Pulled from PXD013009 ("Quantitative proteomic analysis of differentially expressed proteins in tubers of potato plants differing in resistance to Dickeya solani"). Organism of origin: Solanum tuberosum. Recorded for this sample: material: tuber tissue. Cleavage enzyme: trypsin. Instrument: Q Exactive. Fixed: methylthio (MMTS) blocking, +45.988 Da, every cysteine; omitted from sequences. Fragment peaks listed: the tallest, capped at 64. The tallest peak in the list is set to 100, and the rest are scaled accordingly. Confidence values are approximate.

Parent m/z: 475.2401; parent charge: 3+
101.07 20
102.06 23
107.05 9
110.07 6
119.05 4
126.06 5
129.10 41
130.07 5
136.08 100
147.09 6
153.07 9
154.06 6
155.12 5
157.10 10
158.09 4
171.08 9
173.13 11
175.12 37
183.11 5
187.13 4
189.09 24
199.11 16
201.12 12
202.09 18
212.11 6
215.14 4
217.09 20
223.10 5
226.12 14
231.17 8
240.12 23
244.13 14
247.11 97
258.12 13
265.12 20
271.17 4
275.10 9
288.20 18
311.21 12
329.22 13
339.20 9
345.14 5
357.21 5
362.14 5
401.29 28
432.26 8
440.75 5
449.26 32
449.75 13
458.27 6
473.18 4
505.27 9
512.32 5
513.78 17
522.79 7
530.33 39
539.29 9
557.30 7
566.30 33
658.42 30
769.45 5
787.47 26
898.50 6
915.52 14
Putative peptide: EYSEQEKELIR 99%
PTMs: none
Elemental formula: C61H98N16O23
Theoretical neutral mass: 1422.6991 Da
Precursor error: -0.4 ppm
Explained intensity: 47%
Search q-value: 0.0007
Precursor neutral mass: 1422.698 Da
Order not fixed by the main ion series: E1-Y2
Assigned peaks: 136.08 [Imm-Y]; 530.33 [y(4)]; 175.12 [y(1)]; 566.30 [y(9)++]; 449.26 [y(7)-H2O++]; 658.42 [y(5)]; 401.29 [y(3)]; 787.47 [y(6)]; 265.12 [a(2)]; 288.20 [y(2)]; 513.78 [y(8)-H2O++]; 915.52 [y(7)]; 449.75 [y(7)-NH3++]; 275.10 [b(2)-H2O]; 522.79 [y(8)++]; 557.30 [y(9)-H2O++]; 898.50 [y(7)-NH3]; 458.27 [y(7)++]; 345.14 [SEQ internal]; 512.32 [y(4)-H2O]; 362.14 [b(3)-H2O]; 769.45 [y(6)-H2O]; 271.17 [y(2)-NH3]